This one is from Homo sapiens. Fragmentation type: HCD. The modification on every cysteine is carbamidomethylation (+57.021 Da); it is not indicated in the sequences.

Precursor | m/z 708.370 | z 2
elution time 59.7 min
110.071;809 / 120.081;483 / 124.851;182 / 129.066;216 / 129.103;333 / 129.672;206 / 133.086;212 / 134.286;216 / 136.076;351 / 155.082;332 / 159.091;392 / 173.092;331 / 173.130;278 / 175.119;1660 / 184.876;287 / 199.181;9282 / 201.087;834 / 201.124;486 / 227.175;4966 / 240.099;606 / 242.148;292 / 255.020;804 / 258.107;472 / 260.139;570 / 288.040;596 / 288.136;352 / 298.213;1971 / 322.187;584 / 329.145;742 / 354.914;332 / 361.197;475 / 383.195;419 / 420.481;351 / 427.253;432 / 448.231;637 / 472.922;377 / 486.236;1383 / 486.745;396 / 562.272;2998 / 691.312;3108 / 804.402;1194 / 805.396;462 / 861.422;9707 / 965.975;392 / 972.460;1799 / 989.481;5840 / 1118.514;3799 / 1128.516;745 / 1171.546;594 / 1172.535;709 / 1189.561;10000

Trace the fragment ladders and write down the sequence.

In neutral form, the 2+ precursor at m/z 708.370 has a mass of 1414.725 Da.

Series: y; read from: C-terminus; start: water plus a proton (19.018):
y1 175.119: +156.101 = R
y2 361.197: +186.078 = W
y3 448.231: +87.034 = S
y4 562.272: +114.041 = N
y5 691.312: +129.040 = E
y6 804.402: +113.090 = L/I
y7 861.422: +57.020 = G
y8 989.481: +128.059 = Q
y9 1118.514: +129.033 = E
y10 1189.561: +71.047 = A
Interval from the last y ion to the full peptide (MH+): 226.17 = maybe L/I + L/I

b ions in order from the N-terminus, measured from a proton (1.007):
b2 227.175: +226.168 = maybe L/I + L/I
b3 298.213: +71.038 = A
b4 427.253: +129.040 = E

Partial sequence: [226.168 Da]AEQGLENSWR. L = Leu or Ile.

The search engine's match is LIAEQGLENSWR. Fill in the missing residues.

LI weighs 226.168, for the gap of 226.168.
Whole peptide: calculated 1414.720 Da, measured 1414.725.

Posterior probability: 0.99
Interpreted peaks: 159.091: immonium W, 173.092: int. AE-CO, 175.119: y1, 199.181: a2, 201.087: int. AE, 227.175: b2, 240.099: int. EQ-H2O, 258.107: int. EQ, 298.213: b3, 329.145: int. AEQ, 361.197: y2, 427.253: b4, 448.231: y3, 486.236: y8-H2O²⁺, 562.272: y4, 691.312: y5, 804.402: y6, 861.422: y7, 972.460: y8-NH3, 989.481: y8, 1118.514: y9, 1171.546: y10-H2O, 1172.535: y10-NH3, 1189.561: y10